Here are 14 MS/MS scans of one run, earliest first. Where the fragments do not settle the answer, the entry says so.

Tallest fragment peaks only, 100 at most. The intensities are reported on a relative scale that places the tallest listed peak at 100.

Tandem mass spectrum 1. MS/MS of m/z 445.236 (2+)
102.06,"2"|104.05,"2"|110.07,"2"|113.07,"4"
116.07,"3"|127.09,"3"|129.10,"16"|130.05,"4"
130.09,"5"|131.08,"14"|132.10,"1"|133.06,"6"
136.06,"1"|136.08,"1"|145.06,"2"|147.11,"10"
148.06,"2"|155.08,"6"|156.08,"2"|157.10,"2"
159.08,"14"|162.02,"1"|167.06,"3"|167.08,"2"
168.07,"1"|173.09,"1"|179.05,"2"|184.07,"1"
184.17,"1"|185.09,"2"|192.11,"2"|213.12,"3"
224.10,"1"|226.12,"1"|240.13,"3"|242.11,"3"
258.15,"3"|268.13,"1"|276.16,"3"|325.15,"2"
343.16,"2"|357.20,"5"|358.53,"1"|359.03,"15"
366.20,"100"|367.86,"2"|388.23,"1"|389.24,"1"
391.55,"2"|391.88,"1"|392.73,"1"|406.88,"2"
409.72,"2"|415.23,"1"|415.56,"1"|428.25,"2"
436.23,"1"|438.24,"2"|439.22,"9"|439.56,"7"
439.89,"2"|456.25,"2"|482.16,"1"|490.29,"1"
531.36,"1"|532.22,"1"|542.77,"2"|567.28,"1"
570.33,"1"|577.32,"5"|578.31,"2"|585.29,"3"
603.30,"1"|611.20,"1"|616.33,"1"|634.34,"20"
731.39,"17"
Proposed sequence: TGPSITSLN
Posterior probability: 0.85
Modified residues: none
Elemental formula: C37H64N10O15
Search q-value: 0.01
Annotation: 634.34 [y6], 731.39 [y7], 131.08 [a2], 159.08 [b2], 133.06 [y1], 242.11 [int(GPS)], 325.15 [b4-H2O], 456.25 [b5], 343.16 [b4], 438.24 [b5-H2O], 428.25 [a5], 224.10 [int(GPS-H2O)], 616.33 [y6-H2O], 436.23 [precursor-H2O++]

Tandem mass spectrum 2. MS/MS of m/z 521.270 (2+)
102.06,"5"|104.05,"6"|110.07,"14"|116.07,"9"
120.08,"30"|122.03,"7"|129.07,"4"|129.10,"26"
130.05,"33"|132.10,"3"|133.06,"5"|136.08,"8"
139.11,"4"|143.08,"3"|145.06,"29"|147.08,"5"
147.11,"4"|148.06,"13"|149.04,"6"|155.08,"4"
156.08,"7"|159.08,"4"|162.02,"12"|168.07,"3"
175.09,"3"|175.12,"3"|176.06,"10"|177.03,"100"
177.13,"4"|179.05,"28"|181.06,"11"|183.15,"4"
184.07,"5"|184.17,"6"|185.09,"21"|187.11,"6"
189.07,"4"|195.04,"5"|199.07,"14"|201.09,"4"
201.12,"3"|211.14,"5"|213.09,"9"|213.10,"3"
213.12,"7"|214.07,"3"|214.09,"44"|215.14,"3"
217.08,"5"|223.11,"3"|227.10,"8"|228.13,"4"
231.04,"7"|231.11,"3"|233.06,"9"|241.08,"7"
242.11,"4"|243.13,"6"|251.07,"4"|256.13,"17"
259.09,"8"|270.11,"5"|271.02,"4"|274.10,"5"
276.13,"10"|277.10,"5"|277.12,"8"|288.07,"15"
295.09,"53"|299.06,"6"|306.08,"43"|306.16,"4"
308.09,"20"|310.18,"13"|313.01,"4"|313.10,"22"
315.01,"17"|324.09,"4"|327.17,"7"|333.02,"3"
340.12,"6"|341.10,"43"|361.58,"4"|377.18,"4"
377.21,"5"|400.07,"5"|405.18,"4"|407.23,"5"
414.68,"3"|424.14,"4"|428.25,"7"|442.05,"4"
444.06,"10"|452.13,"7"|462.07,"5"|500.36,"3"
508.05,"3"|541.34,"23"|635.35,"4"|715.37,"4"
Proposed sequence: unknown

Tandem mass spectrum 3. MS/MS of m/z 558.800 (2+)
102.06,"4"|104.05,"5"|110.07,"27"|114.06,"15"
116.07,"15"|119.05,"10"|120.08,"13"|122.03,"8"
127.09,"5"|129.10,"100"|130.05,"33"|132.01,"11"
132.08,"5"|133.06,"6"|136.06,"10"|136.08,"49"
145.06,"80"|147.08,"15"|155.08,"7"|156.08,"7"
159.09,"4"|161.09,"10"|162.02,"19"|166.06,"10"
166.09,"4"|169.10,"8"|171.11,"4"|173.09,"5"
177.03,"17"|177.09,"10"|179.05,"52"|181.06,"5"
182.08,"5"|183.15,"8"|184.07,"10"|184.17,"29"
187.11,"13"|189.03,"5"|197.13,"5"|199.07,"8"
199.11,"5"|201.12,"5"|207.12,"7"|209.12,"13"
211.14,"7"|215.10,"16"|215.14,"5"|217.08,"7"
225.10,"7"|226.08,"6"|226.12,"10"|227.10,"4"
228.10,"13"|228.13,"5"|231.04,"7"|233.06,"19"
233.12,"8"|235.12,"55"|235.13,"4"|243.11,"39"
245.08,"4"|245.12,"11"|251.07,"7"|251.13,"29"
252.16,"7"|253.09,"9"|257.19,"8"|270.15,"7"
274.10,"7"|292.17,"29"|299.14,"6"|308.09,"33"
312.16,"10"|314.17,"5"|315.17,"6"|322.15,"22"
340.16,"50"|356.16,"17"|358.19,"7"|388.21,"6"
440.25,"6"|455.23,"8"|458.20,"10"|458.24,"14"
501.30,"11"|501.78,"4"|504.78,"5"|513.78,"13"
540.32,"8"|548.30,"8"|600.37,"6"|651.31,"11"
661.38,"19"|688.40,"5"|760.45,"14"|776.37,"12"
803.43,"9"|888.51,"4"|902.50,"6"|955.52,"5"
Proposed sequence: VDVDTVNGGLK
Posterior probability: 0.40
Annotation: 129.10 [y1-H2O], 215.10 [b2], 187.11 [a2], 803.43 [y8], 902.50 [y9], 688.40 [y7], 314.17 [b3]

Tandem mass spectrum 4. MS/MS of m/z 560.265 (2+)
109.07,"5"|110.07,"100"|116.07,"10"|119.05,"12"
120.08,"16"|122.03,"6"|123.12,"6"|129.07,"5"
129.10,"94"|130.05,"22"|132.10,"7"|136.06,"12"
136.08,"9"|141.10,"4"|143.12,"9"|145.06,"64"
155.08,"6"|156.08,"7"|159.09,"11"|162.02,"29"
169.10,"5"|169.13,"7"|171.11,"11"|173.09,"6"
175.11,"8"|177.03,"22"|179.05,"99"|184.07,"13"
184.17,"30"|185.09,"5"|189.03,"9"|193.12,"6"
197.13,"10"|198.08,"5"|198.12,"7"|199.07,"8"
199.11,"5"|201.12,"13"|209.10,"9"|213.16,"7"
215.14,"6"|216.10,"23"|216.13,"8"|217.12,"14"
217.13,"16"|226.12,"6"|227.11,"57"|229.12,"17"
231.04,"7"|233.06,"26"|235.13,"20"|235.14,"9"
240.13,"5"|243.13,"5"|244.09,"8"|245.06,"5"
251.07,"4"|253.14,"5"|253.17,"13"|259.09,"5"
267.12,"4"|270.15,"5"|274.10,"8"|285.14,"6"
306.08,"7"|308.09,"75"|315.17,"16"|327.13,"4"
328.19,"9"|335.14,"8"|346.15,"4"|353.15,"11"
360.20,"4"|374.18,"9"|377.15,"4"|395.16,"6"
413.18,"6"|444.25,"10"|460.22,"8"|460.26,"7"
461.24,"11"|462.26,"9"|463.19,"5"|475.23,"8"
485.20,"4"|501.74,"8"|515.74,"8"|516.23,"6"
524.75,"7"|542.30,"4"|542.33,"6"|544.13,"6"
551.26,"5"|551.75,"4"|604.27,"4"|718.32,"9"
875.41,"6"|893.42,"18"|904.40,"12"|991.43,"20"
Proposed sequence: no reliable match

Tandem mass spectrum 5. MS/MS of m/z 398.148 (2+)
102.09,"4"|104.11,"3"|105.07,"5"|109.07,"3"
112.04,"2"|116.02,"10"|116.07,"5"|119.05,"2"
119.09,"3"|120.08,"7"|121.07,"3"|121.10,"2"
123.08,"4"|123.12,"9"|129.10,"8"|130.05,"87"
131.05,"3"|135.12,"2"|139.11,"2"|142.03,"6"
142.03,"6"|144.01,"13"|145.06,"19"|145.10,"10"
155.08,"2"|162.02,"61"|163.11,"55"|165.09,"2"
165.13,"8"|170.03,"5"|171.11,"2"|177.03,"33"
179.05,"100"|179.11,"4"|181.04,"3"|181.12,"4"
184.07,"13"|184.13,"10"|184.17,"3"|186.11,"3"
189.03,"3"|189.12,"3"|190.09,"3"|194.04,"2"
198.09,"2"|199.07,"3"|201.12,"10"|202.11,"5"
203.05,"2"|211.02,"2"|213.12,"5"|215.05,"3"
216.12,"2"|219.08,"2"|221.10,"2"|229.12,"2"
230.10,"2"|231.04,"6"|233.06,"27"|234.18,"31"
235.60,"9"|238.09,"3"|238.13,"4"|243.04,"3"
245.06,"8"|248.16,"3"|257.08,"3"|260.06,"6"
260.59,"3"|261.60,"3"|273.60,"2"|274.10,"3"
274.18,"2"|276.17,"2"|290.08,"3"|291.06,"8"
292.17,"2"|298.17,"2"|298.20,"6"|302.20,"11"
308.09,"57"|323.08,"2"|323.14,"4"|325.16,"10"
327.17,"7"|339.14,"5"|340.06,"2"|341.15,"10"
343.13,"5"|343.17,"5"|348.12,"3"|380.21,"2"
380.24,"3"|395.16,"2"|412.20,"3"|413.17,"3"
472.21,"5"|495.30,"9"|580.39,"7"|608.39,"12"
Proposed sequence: none found

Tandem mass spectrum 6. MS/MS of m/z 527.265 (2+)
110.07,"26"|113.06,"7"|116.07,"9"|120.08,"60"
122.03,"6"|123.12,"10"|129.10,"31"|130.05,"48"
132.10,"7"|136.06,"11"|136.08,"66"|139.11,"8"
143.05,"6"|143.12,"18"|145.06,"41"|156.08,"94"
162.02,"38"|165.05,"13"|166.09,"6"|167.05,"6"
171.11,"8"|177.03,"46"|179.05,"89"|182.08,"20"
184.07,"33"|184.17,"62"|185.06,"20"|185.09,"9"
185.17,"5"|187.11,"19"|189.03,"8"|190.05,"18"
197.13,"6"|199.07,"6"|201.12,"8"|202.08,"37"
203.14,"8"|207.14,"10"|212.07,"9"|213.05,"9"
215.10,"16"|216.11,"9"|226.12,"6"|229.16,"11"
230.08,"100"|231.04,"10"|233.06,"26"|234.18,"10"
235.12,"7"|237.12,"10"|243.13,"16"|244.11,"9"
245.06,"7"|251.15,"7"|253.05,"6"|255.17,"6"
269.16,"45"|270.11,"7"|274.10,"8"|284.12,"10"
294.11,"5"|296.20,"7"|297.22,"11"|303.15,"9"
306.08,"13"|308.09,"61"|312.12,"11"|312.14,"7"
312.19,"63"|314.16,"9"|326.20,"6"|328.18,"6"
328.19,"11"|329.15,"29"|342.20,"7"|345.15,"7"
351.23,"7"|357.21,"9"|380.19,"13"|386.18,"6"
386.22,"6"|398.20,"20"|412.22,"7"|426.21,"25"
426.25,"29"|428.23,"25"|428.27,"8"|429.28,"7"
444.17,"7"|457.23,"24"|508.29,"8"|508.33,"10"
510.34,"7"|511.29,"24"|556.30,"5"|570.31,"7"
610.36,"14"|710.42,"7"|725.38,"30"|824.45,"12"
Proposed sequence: NDVDVIELH
Posterior probability: 0.99
Modified residues: none
Elemental formula: C45H72N12O17
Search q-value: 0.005
Annotation: 230.08 [b2], 156.08 [y1], 269.16 [y2], 202.08 [a2], 725.38 [y6], 329.15 [b3], 110.07 [Imm-H], 511.29 [y4], 457.23 [int(DVIE)], 398.20 [y3], 610.36 [y5], 380.19 [y3-H2O], 824.45 [y7], 312.12 [b3-NH3], 328.19 [int(DVI)], 213.05 [b2-NH3], 212.07 [b2-H2O], 251.15 [y2-H2O], 444.17 [b4], 342.20 [int(VIE)]

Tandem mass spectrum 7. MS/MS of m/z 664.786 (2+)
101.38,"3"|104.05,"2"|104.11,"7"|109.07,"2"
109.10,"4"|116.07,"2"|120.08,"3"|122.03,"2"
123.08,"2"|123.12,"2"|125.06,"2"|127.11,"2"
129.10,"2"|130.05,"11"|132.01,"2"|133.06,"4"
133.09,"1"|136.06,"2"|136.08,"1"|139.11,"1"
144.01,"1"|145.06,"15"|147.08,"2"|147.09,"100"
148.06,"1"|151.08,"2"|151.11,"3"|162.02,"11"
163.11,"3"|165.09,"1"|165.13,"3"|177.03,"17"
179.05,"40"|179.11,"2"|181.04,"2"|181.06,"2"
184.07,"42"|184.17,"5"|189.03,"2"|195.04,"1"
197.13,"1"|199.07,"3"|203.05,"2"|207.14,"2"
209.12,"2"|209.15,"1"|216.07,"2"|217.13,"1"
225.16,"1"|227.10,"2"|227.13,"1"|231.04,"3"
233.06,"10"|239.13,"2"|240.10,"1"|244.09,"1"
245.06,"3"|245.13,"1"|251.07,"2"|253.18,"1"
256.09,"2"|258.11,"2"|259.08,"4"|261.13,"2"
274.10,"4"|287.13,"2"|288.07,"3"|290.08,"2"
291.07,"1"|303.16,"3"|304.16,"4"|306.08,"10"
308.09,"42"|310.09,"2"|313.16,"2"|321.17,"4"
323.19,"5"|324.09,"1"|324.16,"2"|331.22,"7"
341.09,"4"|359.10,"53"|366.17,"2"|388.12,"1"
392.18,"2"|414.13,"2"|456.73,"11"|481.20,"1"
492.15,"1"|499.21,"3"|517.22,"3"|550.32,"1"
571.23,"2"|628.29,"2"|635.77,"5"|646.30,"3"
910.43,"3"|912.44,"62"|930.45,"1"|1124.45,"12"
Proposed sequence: no reliable match

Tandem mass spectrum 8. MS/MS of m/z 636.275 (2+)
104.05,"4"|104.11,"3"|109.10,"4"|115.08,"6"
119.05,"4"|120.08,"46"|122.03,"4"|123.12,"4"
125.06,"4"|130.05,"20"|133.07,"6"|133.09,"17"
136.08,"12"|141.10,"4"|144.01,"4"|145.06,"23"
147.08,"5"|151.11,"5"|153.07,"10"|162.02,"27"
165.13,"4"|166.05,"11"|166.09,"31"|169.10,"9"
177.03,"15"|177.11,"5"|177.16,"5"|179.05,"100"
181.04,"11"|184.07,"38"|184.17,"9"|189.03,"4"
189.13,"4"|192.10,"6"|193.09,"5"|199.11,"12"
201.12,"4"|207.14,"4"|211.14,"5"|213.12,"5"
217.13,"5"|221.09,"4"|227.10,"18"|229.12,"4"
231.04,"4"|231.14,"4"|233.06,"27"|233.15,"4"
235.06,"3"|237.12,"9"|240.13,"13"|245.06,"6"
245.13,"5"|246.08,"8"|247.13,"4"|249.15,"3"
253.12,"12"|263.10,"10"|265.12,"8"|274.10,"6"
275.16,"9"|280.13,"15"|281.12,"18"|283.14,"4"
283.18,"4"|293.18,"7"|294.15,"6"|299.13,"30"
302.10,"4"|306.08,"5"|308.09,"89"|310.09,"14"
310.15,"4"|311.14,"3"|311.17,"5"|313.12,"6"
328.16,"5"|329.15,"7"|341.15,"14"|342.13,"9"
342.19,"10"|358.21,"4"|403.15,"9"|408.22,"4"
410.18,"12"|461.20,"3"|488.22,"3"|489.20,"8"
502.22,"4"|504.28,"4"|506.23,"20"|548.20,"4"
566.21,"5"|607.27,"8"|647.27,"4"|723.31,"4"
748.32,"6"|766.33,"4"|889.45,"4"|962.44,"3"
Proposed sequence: YTGEDVTPENF
Posterior probability: 0.98
Modified residues: none
Elemental formula: C56H78N12O22
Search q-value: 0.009
Annotation: 120.08 [Imm-F], 166.09 [y1], 506.23 [y4], 280.13 [y2], 136.08 [Imm-Y], 263.10 [y2-NH3], 237.12 [a2], 489.20 [y4-NH3], 607.27 [y5], 265.12 [b2], 748.32 [b7-H2O], 294.15 [a3], 566.21 [b5], 647.27 [b6-H2O], 766.33 [b7], 548.20 [b5-H2O], 488.22 [y4-H2O]
Probably mixed in: AAPAPAAGPGQMSF, charge 2, m/z 636.81; its peaks: 240.13 [b3], 253.12 [y2], 311.17 [b4], 408.22 [b5], 723.31 [y7], 889.45 [b11], 962.44 [y10]

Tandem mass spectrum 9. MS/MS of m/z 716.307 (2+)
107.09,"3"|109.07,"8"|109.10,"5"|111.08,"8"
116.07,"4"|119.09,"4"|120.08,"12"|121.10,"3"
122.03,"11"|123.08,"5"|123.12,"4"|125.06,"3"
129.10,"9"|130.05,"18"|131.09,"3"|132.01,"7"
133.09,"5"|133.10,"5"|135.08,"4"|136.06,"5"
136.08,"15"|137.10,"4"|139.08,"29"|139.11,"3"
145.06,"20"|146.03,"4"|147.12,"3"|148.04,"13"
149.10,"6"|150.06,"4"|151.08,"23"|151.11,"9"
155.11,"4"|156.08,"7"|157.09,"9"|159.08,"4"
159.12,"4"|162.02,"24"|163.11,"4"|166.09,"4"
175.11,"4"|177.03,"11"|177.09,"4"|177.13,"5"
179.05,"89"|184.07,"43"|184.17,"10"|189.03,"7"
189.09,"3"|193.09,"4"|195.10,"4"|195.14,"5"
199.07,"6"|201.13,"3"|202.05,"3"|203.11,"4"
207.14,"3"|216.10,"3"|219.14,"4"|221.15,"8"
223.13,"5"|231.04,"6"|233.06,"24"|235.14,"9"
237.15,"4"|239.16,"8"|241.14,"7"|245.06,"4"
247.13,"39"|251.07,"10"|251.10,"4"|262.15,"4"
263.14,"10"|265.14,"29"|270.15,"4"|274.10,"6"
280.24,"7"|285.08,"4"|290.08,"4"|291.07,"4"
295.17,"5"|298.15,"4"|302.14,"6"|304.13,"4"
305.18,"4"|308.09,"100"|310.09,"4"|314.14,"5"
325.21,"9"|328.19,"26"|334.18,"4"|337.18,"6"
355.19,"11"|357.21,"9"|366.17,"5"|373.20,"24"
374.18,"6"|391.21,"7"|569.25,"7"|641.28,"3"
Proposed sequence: unassigned

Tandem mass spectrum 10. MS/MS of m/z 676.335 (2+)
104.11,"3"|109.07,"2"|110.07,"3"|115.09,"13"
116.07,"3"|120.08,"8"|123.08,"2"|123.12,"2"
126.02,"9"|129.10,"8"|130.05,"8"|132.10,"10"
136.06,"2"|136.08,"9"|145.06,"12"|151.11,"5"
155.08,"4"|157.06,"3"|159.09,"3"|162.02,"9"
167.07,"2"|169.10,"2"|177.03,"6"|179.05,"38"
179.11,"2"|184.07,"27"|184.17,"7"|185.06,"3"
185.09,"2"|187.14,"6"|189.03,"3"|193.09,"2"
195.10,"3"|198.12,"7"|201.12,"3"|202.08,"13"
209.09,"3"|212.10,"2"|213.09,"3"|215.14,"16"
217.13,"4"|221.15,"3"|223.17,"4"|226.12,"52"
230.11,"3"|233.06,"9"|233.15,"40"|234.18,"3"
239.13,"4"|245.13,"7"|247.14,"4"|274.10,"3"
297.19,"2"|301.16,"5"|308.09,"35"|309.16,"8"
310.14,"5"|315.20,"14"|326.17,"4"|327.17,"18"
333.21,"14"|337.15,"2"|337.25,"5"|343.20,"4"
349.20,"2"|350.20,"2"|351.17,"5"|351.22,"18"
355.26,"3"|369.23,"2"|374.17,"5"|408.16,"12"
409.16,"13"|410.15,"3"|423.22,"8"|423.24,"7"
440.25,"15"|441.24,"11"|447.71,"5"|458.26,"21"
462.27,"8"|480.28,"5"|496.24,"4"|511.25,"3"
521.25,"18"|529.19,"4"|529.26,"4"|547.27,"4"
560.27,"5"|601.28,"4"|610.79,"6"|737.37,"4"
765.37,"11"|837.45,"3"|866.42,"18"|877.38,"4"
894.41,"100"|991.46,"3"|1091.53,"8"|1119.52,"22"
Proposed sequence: SNYRPFEPQTL
Posterior probability: 0.95
Modified residues: none
Elemental formula: C61H90N16O19
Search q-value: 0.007
Annotation: 894.41 [b7], 226.12 [int(PQ)], 233.15 [y2], 184.07 [b2-H2O], 1119.52 [b9], 458.26 [y4], 327.17 [int(PQT)], 521.25 [b4], 866.42 [a7], 215.14 [y2-H2O], 440.25 [y4-H2O], 202.08 [b2], 765.37 [b6], 441.24 [y4-NH3], 132.10 [y1], 136.08 [Imm-Y], 1091.53 [a9], 120.08 [Imm-F], 309.16 [int(PQT-H2O)], 245.13 [int(PF)], 198.12 [int(PQ-CO)], 610.79 [b10++], 447.71 [b7++], 560.27 [b9++], 374.17 [int(PFE)], 737.37 [a6], 217.13 [int(PF-CO)], 343.20 [y3-H2O], 877.38 [b7-NH3], 496.24 [b8++], 991.46 [b8], 230.11 [int(QT)], 185.06 [b2-NH3], 337.15 [a3], 212.10 [int(QT-H2O)]

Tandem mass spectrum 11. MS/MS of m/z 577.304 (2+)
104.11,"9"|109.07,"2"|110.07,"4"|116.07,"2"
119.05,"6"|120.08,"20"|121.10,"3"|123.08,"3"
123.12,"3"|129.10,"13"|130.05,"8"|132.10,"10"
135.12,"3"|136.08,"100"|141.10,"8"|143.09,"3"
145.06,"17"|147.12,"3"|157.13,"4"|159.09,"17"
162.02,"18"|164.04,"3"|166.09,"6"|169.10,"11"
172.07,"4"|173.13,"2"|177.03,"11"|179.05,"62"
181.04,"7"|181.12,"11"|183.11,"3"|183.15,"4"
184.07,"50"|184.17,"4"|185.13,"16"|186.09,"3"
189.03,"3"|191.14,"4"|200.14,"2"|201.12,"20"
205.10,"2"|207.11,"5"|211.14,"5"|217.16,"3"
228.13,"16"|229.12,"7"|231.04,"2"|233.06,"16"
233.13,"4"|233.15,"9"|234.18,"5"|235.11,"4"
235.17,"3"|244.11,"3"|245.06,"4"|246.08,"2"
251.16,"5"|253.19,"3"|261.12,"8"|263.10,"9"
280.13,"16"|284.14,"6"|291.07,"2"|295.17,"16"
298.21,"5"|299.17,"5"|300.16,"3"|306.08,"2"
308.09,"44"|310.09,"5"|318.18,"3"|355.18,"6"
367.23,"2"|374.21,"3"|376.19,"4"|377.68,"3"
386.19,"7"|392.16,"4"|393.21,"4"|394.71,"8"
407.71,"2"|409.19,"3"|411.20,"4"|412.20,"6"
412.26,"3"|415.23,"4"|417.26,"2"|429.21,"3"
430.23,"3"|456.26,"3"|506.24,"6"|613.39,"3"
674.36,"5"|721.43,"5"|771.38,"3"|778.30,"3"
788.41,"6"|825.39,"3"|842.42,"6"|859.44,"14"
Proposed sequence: NGGKVFANAYL
Posterior probability: 0.85
Modified residues: none
Elemental formula: C53H80N14O15
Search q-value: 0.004
Annotation: 136.08 [Imm-Y], 120.08 [Imm-F], 295.17 [y2], 859.44 [b9], 132.10 [y1], 394.71 [b8++], 386.19 [b8-NH3++], 842.42 [b9-NH3], 788.41 [b8], 674.36 [b7], 172.07 [b2], 456.26 [b5], 771.38 [b8-NH3], 430.23 [b9++], 318.18 [int(VFA)]

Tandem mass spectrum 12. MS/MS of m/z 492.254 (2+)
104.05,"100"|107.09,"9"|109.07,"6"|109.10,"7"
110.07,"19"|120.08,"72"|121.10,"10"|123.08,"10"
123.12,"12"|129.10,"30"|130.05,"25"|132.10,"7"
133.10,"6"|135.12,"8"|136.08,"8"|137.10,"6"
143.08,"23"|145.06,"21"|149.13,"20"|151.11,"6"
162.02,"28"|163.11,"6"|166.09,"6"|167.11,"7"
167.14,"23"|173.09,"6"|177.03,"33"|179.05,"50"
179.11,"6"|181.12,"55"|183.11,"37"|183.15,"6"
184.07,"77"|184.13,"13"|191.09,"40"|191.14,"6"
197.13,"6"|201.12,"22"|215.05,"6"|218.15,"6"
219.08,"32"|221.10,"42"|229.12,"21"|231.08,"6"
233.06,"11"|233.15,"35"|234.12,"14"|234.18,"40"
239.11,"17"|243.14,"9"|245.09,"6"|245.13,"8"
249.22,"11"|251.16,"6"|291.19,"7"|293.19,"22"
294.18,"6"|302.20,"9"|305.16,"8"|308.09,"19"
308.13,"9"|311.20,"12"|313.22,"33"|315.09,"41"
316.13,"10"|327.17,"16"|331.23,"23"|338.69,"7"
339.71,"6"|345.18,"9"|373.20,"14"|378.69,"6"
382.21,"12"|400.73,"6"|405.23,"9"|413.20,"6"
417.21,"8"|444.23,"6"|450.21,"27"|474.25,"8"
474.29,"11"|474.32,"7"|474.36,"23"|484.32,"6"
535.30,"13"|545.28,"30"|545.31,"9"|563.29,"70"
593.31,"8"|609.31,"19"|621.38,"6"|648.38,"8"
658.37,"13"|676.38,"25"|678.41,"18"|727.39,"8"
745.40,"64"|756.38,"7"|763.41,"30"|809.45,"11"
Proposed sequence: HTGPGLLSMA
Posterior probability: 0.40
Not ruled out: HTGPGILSMA - 0.40
The sequence fits with Ile and with Leu.
Annotation (best match): 104.05 [Imm-M], 563.29 [b6], 221.10 [y2], 763.41 [b8], 545.28 [b6-H2O], 450.21 [b5], 676.38 [b7], 110.07 [Imm-H], 239.11 [b2], 373.20 [b8-H2O++], 535.30 [a6], 658.37 [b7-H2O], 382.21 [b8++], 308.13 [y3], 648.38 [a7], 338.69 [b7++]

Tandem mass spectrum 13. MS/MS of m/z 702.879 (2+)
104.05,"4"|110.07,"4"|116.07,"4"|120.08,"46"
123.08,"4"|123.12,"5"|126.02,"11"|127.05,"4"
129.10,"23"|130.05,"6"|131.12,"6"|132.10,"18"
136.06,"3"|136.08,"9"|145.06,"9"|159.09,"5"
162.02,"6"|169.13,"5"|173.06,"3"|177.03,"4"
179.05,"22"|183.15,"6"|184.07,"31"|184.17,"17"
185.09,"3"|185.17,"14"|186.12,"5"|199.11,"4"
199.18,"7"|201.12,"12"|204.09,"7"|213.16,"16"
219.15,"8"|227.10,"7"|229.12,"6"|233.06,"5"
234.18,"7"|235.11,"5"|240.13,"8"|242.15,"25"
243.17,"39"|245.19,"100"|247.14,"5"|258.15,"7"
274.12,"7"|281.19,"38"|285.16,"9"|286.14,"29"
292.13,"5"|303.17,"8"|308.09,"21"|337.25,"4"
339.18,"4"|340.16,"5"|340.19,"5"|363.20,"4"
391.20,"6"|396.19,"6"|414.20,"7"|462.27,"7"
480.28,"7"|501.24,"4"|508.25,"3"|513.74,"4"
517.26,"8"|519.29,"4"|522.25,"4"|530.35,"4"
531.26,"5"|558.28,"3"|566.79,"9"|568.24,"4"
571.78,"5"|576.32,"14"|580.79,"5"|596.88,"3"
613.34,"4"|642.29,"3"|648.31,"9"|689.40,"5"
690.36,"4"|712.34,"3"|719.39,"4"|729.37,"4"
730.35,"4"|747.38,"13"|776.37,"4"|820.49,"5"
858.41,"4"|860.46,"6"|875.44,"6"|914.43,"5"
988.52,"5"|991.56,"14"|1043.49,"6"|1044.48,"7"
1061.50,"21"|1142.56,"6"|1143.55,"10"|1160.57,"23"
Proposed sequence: GDLQGNGKGSFVLL
Posterior probability: 0.99
Modified residues: none
Elemental formula: C62H101N17O20
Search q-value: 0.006
Annotation: 245.19 [y2], 120.08 [Imm-F], 286.14 [b3], 1160.57 [b12], 1061.50 [b11], 132.10 [y1], 991.56 [y10], 1143.55 [b12-NH3], 145.06 [a2], 414.20 [b4], 258.15 [a3], 1044.48 [b11-NH3], 274.12 [int(GSF-H2O)], 391.20 [int(GSFV)], 1142.56 [b12-H2O], 396.19 [b4-H2O], 1043.49 [b11-H2O], 914.43 [b10], 292.13 [int(GSF)], 580.79 [b12++], 531.26 [b11++], 820.49 [y8], 571.78 [b12-H2O++], 568.24 [b6-NH3], 522.25 [b11-H2O++], 173.06 [b2], 642.29 [b7]

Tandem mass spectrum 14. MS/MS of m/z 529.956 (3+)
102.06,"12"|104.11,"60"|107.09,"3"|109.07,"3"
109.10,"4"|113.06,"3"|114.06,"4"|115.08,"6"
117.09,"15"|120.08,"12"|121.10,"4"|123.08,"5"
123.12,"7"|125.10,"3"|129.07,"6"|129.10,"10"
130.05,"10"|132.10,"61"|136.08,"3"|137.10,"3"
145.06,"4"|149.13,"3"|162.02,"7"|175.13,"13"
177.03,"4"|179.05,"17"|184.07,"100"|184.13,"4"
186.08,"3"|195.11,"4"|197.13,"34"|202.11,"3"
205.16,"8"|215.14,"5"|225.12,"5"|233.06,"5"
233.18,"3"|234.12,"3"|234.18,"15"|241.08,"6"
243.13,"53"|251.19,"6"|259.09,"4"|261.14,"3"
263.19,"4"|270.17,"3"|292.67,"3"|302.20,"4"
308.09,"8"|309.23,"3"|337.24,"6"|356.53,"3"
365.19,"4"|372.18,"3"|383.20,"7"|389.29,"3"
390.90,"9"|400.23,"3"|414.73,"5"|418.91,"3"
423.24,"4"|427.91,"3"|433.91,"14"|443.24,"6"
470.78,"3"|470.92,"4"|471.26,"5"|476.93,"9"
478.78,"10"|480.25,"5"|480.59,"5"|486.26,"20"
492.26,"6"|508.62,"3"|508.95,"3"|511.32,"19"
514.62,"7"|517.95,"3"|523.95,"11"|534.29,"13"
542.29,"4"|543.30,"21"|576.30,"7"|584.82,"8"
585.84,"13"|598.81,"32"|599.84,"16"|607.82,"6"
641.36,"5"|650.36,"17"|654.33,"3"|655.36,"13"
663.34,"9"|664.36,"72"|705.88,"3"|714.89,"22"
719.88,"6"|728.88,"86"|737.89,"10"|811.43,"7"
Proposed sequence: (+42.01)-AASRRLMKELEEI
Posterior probability: 0.98
Modified residues: acetylation on the N-terminus
Elemental formula: C67H118N20O22S
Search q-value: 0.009
Annotation: 728.88 [b12++], 664.36 [b11++], 132.10 [y1], 243.13 [y2-H2O], 543.30 [b9++], 650.36 [y10-NH3++], 599.84 [b10++], 534.29 [b9-H2O++], 655.36 [b11-H2O++], 102.06 [Imm-E], 523.95 [precursor-H2O+++], 478.78 [b8++], 811.43 [b7-NH3], 719.88 [b12-H2O++], 414.73 [b7++], 114.06 [b1], 372.18 [y3-H2O], 292.67 [b5++], 261.14 [y2]

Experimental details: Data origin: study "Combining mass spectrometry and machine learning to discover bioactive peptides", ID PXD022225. organism=Mus musculus. Heat-stabilized tissue extracted with 0.5% acetic acid or 6 M urea, 10 kDa MWCO filtration, C8 StageTips, no reduction/alkylation; nano-LC C18 160 min gradient on Q Exactive/QE HF, top6 HCD DDA. Sample conditions: material: liver; strain: C57BL/KS; genotype: Lepr db/+; health: lean control; time: age 15 weeks. The peptides under study were measured in the absence of a protease digestion step. Spectra were acquired by HCD fragmentation.